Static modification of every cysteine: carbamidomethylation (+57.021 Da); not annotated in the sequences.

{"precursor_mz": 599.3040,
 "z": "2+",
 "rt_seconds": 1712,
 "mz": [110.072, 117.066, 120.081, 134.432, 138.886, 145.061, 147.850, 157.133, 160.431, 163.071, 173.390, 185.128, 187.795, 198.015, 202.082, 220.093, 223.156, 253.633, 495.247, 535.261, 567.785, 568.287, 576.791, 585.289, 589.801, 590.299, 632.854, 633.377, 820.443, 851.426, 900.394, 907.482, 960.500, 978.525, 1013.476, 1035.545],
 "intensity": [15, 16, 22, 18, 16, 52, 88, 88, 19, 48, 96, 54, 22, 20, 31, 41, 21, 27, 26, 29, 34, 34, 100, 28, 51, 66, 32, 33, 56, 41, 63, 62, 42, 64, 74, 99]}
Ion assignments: 163.071 y2 +SG | 220.093 y3 +G | 900.394 y10 | 1013.476 y11 +L | 185.128 b2 +AL | 820.443 b8 | 907.482 b9 +S | 978.525 b10 +A | 1035.545 b11 +G | 145.061 y2-H2O | 202.082 y3-H2O | 960.500 b10-H2O | 157.133 a2 | 590.299 parent-H2O²⁺ | 110.072 H immonium
Interpretation: ALLAAHGWSAGSG, probability 0.99
Chemical formula: C53H80N16O16; Error: -0.3 ppm; Share of listed intensity explained: 53%; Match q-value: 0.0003; Protein: Bacterial extracellular solute-binding protein (FEAC_02050, A0A0D8FX36); Residues: 407-419; Measured neutral mass: 1196.593 Da; Specificity: one end was not made by the enzyme; Residues whose order the peaks leave open: A1-L2, A4-W8, S12-G13

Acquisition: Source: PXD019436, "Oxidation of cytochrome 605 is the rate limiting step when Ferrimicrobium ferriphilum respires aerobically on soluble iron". The sample under study is from Ferrimicrobium acidiphilum DSM 19497. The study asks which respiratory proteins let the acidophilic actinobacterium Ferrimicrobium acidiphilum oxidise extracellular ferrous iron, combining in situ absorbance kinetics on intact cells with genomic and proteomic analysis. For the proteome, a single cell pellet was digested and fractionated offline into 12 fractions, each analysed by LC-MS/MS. Experimental condition: run type: fraction series; strain: DSM 19497; material: cells; fraction: basic reverse phase fraction 11. Proteins were subjected to digestion with trypsin. The peptide ions were fragmented by HCD; the mass spectrometer was Orbitrap Fusion.